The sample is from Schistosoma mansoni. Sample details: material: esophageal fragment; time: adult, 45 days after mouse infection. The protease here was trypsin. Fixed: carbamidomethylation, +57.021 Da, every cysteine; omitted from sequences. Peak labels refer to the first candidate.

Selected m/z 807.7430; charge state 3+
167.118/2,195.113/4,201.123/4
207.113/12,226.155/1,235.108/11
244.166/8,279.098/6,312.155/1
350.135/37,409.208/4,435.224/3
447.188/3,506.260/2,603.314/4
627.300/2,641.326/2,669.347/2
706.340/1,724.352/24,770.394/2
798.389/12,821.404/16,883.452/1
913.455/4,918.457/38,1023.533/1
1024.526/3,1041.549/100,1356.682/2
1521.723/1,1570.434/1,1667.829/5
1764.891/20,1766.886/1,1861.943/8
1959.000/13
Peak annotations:
244.166: y2 +PK
641.326: y6
1041.549: y9 +PRF
1356.682: y12 +ISD
1667.829: y15 +PVD
1764.891: y16 +P
1861.943: y17 +P
1959.000: y18 +P
235.108: b2 +AY
350.135: b3 +D
226.155: y2-H2O
1023.533: y9-H2O
1024.526: y9-NH3
207.113: a2
167.118: internal PP-CO
195.113: internal PP
201.123: internal IS
279.098: internal YD
312.155: internal PVD
409.208: internal PPVD
506.260: internal PPPVD
603.314: internal PPPPVD
627.300: internal PVDISD
669.347: internal PRFPGN
Likeliest peptide: AYDIPPPPVDISDPRFPGNEPK (0.90)
Chemical formula: C111H165N27O34
Monoisotopic mass: 2420.2012 Da
Precursor mass error: +2.5 ppm
Share of listed intensity explained: 70%
Protein: 2,3-bisphosphoglycerate-dependent phosphoglycerate mutase (Smp_096760, G4VJD5)